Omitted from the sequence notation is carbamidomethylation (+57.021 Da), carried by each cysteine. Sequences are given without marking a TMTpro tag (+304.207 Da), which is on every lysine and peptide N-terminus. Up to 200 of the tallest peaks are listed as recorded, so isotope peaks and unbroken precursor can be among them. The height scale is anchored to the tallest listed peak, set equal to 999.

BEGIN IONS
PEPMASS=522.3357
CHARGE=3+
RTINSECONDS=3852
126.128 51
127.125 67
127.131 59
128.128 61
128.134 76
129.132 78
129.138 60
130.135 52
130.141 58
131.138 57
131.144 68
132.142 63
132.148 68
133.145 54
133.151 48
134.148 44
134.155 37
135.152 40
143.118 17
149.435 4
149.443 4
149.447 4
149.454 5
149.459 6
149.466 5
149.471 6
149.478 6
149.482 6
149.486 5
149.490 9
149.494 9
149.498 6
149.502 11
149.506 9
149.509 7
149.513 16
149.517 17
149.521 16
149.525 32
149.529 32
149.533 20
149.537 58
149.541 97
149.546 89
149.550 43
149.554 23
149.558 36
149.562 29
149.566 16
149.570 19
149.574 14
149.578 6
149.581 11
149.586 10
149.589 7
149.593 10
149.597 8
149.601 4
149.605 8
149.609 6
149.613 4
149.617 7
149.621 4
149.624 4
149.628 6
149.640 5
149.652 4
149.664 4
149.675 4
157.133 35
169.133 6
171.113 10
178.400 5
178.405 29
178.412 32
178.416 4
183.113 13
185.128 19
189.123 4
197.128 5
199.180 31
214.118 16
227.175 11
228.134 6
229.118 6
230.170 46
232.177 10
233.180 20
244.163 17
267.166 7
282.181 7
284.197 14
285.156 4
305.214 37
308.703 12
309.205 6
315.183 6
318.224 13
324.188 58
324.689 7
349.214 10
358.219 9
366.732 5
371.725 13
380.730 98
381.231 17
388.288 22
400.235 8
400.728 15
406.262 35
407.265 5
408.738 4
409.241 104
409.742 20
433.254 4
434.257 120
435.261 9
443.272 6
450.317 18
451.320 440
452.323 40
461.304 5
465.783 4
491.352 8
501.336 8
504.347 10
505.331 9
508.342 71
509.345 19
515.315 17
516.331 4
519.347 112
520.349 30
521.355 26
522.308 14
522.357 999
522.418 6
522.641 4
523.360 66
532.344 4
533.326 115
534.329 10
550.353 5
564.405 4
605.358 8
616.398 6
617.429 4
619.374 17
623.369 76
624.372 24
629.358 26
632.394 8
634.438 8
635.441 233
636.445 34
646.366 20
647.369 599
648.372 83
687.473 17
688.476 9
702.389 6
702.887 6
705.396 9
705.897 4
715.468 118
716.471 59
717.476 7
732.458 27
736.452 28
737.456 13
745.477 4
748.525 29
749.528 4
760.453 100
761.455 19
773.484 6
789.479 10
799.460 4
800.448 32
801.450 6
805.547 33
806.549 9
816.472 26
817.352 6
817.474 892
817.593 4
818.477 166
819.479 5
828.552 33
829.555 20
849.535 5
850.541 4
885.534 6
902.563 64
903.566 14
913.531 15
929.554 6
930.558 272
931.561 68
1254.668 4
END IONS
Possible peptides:
  EVNLGLLAK: 99%
Modifications: only the fixed ones
Monoisotopic mass: 1563.9845 Da
Error: +0.5 ppm
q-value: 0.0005
From protein: Protein mono-ADP-ribosyltransferase PARP4 (PARP4, Q9UKK3)
Location: 337-345
Organism: Homo sapiens
Observed mass: 1563.985 Da
Labelled peaks:
| m/z | ion |
|---|---|
| 126.128 | reporter ion |
| 127.125 | reporter ion |
| 127.131 | reporter ion |
| 128.128 | reporter ion |
| 128.134 | reporter ion |
| 129.132 | reporter ion |
| 129.138 | reporter ion |
| 130.135 | reporter ion |
| 130.141 | reporter ion |
| 131.138 | reporter ion |
| 131.144 | reporter ion |
| 132.142 | reporter ion |
| 132.148 | reporter ion |
| 133.145 | reporter ion |
| 133.151 | reporter ion |
| 134.148 | reporter ion |
| 134.155 | reporter ion |
| 135.152 | reporter ion |
| 143.118 | LG-CO internal |
| 157.133 | LA-CO internal |
| 171.113 | LG internal |
| 185.128 | LA internal |
| 199.180 | LL-CO internal |
| 214.118 | VN internal |
| 227.175 | LL internal |
| 228.134 | NL internal |
| 284.197 | LGL internal |
| 285.156 | NLG internal |
| 305.214 | tag ion |
| 318.224 | y3++ |
| 406.262 | a1 |
| 407.265 | a1 M+1 |
| 434.257 | b1 |
| 435.261 | b1 M+1 |
| 451.320 | y1 |
| 452.323 | y1 M+1 |
| 504.347 | y2-H2O |
| 505.331 | a2 |
| 515.315 | b2-H2O |
| 516.331 | precursor-H2O+++ |
| 533.326 | b2 |
| 534.329 | b2 M+1 |
| 617.429 | y3-H2O |
| 619.374 | a3 |
| 629.358 | b3-H2O |
| 635.441 | y3 |
| 636.445 | y3 M+1 |
| 647.369 | b3 |
| 648.372 | b3 M+1 |
| 732.458 | a4 |
| 748.525 | y4 |
| 749.528 | y4 M+1 |
| 760.453 | b4 |
| 761.455 | b4 M+1 |
| 789.479 | a5 |
| 799.460 | b5-H2O |
| 800.448 | b5-NH3 |
| 801.450 | b5-NH3 M+1 |
| 805.547 | y5 |
| 806.549 | y5 M+1 |
| 817.474 | b5 |
| 818.477 | b5 M+1 |
| 819.479 | b5 M+2 |
| 902.563 | a6 |
| 903.566 | a6 M+1 |
| 913.531 | b6-NH3 |
| 930.558 | b6 |
| 931.561 | b6 M+1 |

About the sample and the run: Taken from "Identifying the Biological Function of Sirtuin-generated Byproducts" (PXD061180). Sample: Homo sapiens. Enzymatic digestion was performed using trypsin. The instrument was Orbitrap Fusion Lumos, and the fragmentation method was HCD.